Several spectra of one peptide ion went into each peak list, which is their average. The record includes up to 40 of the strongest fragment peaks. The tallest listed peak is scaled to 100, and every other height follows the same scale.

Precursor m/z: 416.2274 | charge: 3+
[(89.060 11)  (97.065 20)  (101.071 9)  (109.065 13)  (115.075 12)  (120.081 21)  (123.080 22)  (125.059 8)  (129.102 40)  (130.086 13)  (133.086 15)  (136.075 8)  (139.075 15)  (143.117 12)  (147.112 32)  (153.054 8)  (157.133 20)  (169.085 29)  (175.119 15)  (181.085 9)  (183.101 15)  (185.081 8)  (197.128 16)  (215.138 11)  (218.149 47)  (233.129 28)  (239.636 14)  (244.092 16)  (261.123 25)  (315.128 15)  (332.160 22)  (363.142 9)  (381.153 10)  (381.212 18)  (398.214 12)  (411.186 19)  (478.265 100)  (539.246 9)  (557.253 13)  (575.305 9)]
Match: ELADQLVPYAK - high, 99%
Chemical formula: C57H91N13O18 | Calculated monoisotopic mass: 1245.6605 Da | Bonds covered: 5 of 10 | Taxon: Escherichia coli | Order not shown by the fragments: E1-Q5, L6-V7
Peak assignments:
- 101.071: Q immonium
- 129.102: y1-H2O
- 130.086: y1-NH3
- 136.075: Y immonium
- 147.112: y1
- 215.138: a2
- 218.149: y2
- 239.636: y4 2+
- 315.128: internal ADQ
- 332.160: internal PYA
- 381.212: y3
- 411.186: b4-H2O
- 478.265: y4
- 539.246: b5-H2O
- 557.253: b5

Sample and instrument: Sample source (organism): Escherichia coli. The peptide ions were fragmented by HCD.